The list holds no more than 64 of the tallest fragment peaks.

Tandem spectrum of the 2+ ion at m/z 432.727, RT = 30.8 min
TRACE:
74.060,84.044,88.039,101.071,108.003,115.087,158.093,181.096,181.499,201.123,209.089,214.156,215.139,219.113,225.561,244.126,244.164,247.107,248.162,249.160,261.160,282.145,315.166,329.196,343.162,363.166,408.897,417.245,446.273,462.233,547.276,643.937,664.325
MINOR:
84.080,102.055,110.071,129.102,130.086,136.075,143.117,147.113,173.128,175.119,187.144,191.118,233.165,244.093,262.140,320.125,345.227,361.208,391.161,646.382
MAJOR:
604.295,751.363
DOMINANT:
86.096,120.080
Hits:
  IFGDAVDK (99%)
Explained intensity: 67%; Bonds covered: 6 of 7; Neutral mass: 863.439 Da; Order not shown by the fragments: D4-A5
What each peak is: 147.11 (y1), 262.14 (y2), 361.21 (y3), 547.28 (y5), 604.30 (y6), 751.36 (y7), 261.16 (b2), 129.10 (y1-H2O), 130.09 (y1-NH3), 244.13 (y2-H2O), 233.17 (a2), 244.09 (int(GDA)), 320.13 (int(FGD)), 343.16 (int(GDAV)), 391.16 (int(FGDA)), 84.08 (K-NH3 immonium), 86.10 (L/I immonium), 88.04 (D immonium), 120.08 (F immonium)

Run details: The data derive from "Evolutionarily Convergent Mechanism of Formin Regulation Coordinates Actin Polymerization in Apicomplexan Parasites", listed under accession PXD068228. The material is from Toxoplasma gondii ME49. Sample conditions: strain: ME49; extract: in-gel tryptic digest. Proteins were cut into peptides with trypsin. Measured on Orbitrap Eclipse.